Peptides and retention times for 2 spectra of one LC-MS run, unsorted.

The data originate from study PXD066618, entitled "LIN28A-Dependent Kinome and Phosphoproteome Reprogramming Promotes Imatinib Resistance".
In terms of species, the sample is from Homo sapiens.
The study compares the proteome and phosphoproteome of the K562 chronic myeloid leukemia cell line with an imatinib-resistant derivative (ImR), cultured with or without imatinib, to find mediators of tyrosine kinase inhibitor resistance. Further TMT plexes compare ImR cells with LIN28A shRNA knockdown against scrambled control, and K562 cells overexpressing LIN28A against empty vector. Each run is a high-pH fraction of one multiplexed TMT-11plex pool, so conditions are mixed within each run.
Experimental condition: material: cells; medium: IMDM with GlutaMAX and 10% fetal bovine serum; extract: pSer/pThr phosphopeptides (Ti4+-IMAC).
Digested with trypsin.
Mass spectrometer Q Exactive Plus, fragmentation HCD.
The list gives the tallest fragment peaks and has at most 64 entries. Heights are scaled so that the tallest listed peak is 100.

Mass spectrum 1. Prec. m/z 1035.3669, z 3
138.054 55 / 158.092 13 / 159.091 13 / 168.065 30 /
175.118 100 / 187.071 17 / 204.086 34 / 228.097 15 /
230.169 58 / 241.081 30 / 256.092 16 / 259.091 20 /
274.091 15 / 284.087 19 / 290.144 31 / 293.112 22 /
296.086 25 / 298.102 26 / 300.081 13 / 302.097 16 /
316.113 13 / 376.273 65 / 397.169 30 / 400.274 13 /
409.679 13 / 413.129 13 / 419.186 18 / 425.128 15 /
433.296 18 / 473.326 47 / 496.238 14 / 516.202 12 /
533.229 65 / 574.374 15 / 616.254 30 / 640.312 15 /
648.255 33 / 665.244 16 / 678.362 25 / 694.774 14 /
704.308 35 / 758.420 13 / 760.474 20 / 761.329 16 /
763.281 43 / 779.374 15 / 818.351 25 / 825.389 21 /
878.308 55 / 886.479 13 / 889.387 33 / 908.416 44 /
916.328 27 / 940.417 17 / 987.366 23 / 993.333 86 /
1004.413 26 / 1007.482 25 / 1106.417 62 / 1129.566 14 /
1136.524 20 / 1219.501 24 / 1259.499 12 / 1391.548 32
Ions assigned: y1 +R 175.118, y2 +D 290.144, y3 +E 419.186, y4 +N 533.229, y5 +D 648.255, y6 +D 763.281, y7 +D 878.308, y8 +D 993.333, y9 +L 1106.417, y10 +L 1219.501, y12 +GD 1391.548, b6 916.328, b7 +A 987.366, y1-NH3 158.092, y4-NH3 516.202, b4-H3PO4 704.308, b5-H3PO4 761.329, b6-H3PO4 818.351, b7-H3PO4 889.387, b8-H3PO4 1004.413, int(EG) 187.071, int(EE-H2O) 241.081, int(EE) 259.091, int(EEG-H2O) 298.102, int(ADD) 302.097, int(EEG) 316.113, intact tag 230.169
Hits:
1) [TMT6plex]-M[Oxidation]ES[Phospho]EGGADDS[Phospho]AEEGDLLDDDDNEDR (0.99)
RT: 109.6 min

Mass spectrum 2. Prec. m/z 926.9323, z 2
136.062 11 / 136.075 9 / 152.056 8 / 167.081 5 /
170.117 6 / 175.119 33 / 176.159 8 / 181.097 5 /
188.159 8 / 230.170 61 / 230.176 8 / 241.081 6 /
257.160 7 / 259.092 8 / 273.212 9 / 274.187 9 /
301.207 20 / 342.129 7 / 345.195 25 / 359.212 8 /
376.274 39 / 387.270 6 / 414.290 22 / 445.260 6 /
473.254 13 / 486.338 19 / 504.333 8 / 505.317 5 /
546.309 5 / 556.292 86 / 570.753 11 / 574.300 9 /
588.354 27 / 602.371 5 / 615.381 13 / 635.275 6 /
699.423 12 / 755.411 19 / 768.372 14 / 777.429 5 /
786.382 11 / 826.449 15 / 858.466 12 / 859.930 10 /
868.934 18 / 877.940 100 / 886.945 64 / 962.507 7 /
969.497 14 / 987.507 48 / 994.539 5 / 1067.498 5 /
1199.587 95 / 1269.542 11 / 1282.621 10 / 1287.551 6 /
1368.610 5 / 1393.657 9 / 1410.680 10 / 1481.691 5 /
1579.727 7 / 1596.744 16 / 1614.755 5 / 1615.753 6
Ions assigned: y1 +R 175.119, y2 +V 274.187, y3 +I 387.270, y4 +V 486.338, y5 +E 615.381, y7 +NE 858.466, y8 +E 987.507, y10 +PD 1199.587, b1 +[TMT6plex]-D 345.195, b2 +Q 473.254, y2-NH3 257.160, y8-H2O 969.497, y11-H3PO4 1282.621, y12-H3PO4 1410.680, b3-H3PO4 556.292, b5-H3PO4 768.372, b9-H3PO4 1269.542, b10-H3PO4 1368.610, b11-H3PO4 1481.691, a2 445.260, prec-H3PO4++ 877.940, int(EE-H2O) 241.081, int(EE) 259.092, int(PDE) 342.129, intact tag 230.170
Hits:
1) [TMT6plex]-DQT[Phospho]PDENEEVIVR (0.99)
RT: 74.2 min